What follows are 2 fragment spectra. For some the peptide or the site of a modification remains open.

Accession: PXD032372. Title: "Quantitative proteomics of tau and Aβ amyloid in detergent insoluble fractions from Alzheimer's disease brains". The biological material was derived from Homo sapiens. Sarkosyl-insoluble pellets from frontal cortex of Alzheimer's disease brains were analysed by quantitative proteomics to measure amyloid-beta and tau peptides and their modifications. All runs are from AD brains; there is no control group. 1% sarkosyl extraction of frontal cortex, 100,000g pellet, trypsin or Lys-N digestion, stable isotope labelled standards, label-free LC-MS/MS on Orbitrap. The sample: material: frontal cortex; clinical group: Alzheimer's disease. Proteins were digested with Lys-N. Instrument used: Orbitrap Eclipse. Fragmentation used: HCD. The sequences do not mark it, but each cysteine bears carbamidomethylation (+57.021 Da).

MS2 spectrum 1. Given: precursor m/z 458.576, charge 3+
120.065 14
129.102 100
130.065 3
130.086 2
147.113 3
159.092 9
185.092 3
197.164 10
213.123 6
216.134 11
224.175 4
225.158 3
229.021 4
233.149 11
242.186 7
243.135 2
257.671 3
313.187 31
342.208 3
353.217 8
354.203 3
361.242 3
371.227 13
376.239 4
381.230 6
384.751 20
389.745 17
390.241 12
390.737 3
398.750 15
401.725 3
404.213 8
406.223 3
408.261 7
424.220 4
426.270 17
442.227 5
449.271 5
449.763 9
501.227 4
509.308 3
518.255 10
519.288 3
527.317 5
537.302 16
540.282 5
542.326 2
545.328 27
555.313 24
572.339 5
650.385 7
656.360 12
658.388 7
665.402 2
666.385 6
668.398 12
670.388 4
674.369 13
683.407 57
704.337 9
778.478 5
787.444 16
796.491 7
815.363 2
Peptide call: KKGDLQWNAGEK (confidence 0.99)
Modified residues: none | Observed mass: 1372.706 Da | Order not fixed by the main ion series: G3-L5, A9-E11
Assigned peaks: b2^2+ at 129.102, y1-NH3 at 130.086, y1 at 147.113, imm. W at 159.092, y4 at 404.213, y5-NH3 at 501.227, y5 at 518.255, b5 at 542.326, b6 at 670.388, y6 at 704.337, y7-NH3 at 815.363
Likely co-fragmented peptide: KLEPSKIT/2 at m/z 458.28, with y1 at 120.065, y2 at 233.149, b2 at 242.186, y3 at 361.242, b3 at 371.227, y5 at 545.328, b5 at 555.313, y6 at 674.369, b6 at 683.407, b7 at 796.491

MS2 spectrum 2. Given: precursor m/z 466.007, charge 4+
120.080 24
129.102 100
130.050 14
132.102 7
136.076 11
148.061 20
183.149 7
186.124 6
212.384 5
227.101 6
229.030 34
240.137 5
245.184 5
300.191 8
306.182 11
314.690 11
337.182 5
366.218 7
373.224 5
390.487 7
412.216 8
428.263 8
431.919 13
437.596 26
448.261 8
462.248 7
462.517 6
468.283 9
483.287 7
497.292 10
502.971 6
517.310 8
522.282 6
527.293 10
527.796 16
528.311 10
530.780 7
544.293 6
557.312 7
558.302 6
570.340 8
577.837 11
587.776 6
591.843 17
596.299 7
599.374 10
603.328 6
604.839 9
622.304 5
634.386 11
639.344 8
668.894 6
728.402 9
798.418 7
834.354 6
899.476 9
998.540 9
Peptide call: KKGADGVM[Oxidation]RTMAPEKLL (confidence 0.75); else KKGADGVMRTM[Oxidation]APEKLL (confidence 0.25)
Same sequence; the site is what is uncertain.
Observed mass: 1859.999 Da
Assigned peaks (first sequence): b2^2+ at 129.102, y1 at 132.102, y2 at 245.184, y5^2+ at 300.191, PEKL internal at 468.283, b10^2+ at 530.780, b11^2+ at 596.299, y5 at 599.374, b7-NH3 at 639.344